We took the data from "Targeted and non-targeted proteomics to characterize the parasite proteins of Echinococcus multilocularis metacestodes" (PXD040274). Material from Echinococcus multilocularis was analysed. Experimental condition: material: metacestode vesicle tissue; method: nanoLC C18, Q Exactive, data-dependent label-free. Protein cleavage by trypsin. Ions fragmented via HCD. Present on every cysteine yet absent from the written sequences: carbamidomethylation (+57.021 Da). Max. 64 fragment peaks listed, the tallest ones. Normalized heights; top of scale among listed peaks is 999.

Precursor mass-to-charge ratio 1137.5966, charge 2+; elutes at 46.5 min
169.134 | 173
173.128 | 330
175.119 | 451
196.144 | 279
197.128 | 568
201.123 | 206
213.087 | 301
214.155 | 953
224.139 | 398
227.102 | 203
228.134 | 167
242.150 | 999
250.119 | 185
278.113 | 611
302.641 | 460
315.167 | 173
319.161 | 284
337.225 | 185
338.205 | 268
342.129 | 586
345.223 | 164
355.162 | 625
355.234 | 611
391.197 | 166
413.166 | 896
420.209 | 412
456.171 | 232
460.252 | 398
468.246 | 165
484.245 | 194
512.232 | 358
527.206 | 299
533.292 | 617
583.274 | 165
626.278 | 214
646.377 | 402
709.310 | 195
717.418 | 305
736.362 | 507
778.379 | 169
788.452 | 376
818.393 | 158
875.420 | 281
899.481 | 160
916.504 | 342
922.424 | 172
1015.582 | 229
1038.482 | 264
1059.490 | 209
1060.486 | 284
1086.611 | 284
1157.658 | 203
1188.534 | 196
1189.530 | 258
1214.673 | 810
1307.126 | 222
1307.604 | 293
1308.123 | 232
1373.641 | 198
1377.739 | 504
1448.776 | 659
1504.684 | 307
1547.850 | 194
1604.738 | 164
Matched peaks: 319.161 is y3, 420.209 is y4, 533.292 is y5, 646.377 is y6, 717.418 is y7, 788.452 is y8, 916.504 is y9, 1015.582 is y10, 1086.611 is y11, 1157.658 is y12, 1214.673 is y13, 1377.739 is y14, 1448.776 is y15, 1547.850 is y16, 201.123 is b2, 315.167 is b3, 1060.486 is b10, 899.481 is y9-NH3, 709.310 is b7-H2O, 173.128 is a2, 242.150 is int(AVA), 342.129 is int(PDE), 391.197 is int(VAYG), 413.166 is int(PDEA), 456.171 is int(NPDE), 512.232 is int(PDEAV), 583.274 is int(PDEAVA)
Proposed peptide: SINPDEAVAYGAAVQAAILTGDK (highly likely)
Modified residues: none; Elemental formula: C99H160N26O35; Mass error: +10.9 ppm; Neutral mass: 2273.179 Da; Residues the ladder does not order: S1-I2, P4-A7, G21-K23